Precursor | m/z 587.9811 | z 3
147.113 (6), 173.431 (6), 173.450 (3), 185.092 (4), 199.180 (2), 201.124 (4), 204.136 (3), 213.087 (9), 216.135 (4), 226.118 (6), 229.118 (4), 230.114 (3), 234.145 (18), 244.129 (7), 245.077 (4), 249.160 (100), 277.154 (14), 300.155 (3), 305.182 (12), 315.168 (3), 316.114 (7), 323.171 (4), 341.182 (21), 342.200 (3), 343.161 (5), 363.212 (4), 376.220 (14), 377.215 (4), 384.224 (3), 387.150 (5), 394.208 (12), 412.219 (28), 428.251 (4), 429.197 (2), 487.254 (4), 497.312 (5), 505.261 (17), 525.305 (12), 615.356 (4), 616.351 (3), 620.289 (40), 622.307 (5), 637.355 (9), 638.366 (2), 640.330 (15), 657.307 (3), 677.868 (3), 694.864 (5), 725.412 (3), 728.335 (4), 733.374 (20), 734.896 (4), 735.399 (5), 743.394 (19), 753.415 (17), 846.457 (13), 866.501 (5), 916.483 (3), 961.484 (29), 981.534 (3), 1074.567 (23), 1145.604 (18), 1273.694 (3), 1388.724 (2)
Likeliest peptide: YLPDKAIDLIDEAASK (prob. 99%)
Precursor mass error: +1.0 ppm
Explained intensity: 81%
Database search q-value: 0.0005
Taxon: Clostridioides difficile
Neutral mass: 1760.921 Da
Residues whose order the peaks leave open: Y1-L2
Ions assigned: 147.113 = y1 | 234.145 = y2 | 305.182 = y3 | 376.220 = y4 | 505.261 = y5 | 620.289 = y6 | 733.374 = y7 | 846.457 = y8 | 961.484 = y9 | 1074.567 = y10 | 1145.604 = y11 | 1273.694 = y12 | 637.355 = y12++ | 1388.724 = y13 | 694.864 = y13++ | 743.394 = y14++ | 277.154 = b2 | 916.483 = b8 | 216.135 = y2-H2O | 487.254 = y5-H2O | 244.129 = y5-H2O++ | 249.160 = a2 | 185.092 = int. PD-CO | 201.124 = int. ID-CO | 213.087 = int. PD | 229.118 = int. ID | 230.114 = int. AAS | 245.077 = int. DE | 300.155 = int. AID | 315.168 = int. DKA | 316.114 = int. DEA | 341.182 = int. PDK | 342.200 = int. IDL | 387.150 = int. DEAA | 412.219 = int. PDKA | 428.251 = int. DKAI | 429.197 = int. IDEA | 525.305 = int. PDKAI | 640.330 = int. PDKAID

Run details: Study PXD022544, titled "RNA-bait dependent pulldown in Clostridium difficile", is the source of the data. Sample species: Clostridioides difficile 630. Sample conditions: strain: 630; material: cell lysate; extract: RNA-bait pull-down eluate (streptavidin beads). Digestion was done with trypsin. Instrument: Orbitrap Fusion; fragmentation: HCD.